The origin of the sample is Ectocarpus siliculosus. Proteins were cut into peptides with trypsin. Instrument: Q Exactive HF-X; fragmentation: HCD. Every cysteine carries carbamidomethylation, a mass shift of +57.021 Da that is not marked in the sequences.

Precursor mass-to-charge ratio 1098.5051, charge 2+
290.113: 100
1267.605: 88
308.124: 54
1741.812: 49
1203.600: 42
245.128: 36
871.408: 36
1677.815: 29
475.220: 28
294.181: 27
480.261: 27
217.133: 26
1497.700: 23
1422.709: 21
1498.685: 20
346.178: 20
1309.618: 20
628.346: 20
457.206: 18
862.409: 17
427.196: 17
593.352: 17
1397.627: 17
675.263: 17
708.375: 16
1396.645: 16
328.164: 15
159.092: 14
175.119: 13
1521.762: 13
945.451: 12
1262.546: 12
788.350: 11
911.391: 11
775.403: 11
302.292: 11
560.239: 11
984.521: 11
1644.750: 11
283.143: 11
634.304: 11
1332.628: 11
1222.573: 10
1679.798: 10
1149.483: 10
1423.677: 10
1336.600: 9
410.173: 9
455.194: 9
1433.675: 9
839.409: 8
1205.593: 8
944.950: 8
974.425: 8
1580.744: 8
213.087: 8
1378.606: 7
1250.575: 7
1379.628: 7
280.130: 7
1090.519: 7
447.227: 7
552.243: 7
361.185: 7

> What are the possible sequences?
{"GSYFPFTEPSM(ox)EVDIWFK": "99%"}

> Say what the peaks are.
imm(W) (159.092), internal FP-CO (217.133), internal FP (245.128), a3 (280.130), b3-H2O (290.113), y2 (294.181), b3 (308.124), internal PFT-H2O (328.164), internal PFT (346.178), a4 (427.196), b4 (455.194), internal PFTE (475.220), y3 (480.261), b5 (552.243), internal PSM(ox)EV (560.239), y4 (593.352), y10++ (634.304), internal PSM(ox)EVD (675.263), y5 (708.375), y14-CH4SO++ (839.409), y14-H2O++ (862.409), y14++ (871.408), b8-H2O (911.391), y15++ (944.950), y15++ M+1 (945.451), y10-CH4SO (1203.600), y10-NH3 (1250.575), y10 (1267.605), y11-NH3 (1379.628), y11 (1396.645), y12 (1497.700), y13 (1644.750), y14-CH4SO (1677.815), y14 (1741.812)

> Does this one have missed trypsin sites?
It has none.